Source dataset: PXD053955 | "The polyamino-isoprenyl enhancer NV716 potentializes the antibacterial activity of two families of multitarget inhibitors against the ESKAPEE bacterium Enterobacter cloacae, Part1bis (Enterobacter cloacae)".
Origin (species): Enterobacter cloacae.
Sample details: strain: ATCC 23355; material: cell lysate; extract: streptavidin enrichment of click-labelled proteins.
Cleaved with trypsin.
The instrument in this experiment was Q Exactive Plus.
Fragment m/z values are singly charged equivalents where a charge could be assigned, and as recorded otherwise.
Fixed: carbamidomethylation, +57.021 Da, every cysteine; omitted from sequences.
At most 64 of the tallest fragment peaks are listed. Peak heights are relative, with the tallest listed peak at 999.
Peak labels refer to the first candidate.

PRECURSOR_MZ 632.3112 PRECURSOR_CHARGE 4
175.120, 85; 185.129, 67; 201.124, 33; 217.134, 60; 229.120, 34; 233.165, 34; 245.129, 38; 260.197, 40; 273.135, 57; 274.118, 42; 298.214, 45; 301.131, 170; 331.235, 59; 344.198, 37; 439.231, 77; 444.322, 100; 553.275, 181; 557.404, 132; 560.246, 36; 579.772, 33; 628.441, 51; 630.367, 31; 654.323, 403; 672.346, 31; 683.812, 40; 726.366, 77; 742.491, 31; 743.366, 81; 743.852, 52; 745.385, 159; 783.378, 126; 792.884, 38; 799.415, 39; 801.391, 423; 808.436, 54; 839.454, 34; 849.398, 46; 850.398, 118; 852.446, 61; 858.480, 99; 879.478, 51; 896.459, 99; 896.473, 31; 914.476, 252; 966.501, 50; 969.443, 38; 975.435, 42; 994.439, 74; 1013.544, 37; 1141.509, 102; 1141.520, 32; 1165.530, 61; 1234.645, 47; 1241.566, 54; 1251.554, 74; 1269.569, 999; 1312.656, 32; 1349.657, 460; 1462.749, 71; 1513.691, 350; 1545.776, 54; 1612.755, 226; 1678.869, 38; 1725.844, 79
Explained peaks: b11 (1269.569) | y6 (801.391) | y5 (654.323) | b13 (1513.691) | y7 (914.476) | b14 (1612.755) | y4 (553.275) | b2 (301.131) | y6-H2O (783.378) | b10 (1141.509) | y7-H2O (896.459) | y1 (175.120) | b15 (1725.844) | y3 (439.231) | b9 (994.439) | b11-H2O (1251.554) | int(PF-CO) (217.134) | a2 (273.135) | a11 (1241.566) | b12²⁺ (683.812) | int(PF) (245.129) | y8 (1013.544) | int(PFV) (344.198) | b5 (560.246)
First choice: HYTGTPAEHFQPFVLFTNYTR 99%
Formula: C119H164N30O32
Monoisotopic mass: 2525.2128 Da
Intensity explained: 61%
Species: Enterobacter cloacae